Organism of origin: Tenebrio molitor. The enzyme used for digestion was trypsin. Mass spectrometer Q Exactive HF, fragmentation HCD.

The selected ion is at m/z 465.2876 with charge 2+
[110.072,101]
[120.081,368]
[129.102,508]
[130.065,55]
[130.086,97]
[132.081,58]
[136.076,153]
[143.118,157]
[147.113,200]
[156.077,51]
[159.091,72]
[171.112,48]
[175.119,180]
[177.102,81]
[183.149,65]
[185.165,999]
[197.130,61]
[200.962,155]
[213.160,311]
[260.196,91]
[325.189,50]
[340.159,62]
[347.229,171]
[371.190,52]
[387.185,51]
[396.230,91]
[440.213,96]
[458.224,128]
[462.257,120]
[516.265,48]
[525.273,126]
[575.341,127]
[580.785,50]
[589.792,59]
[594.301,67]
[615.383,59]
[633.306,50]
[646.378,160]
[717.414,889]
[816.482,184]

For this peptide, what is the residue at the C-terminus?
Lysine (K)

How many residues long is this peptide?
It has 9 residues.

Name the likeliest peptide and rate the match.
IVAALDSIK [99%]

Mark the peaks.
147.113 y1; 260.196 y2; 347.229 y3; 462.257 y4; 575.341 y5; 646.378 y6; 717.414 y7; 816.482 y8; 213.160 b2; 129.102 y1-H2O; 130.086 y1-NH3; 185.165 a2; 143.118 int VA-CO; 171.112 int VA; 371.190 int AALD; 387.185 int ALDS

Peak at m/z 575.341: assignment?
The ion observed at m/z 575.341 is y5. It represents the last 5 residues (LDSIK), charge 1+.

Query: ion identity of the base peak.
m/z 185.165 is identified as a2, representing the first 2 residues (IV), charge 1+, minus CO.

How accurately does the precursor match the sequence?
That is an error of +1.4 ppm, since the calculated m/z is 465.2869.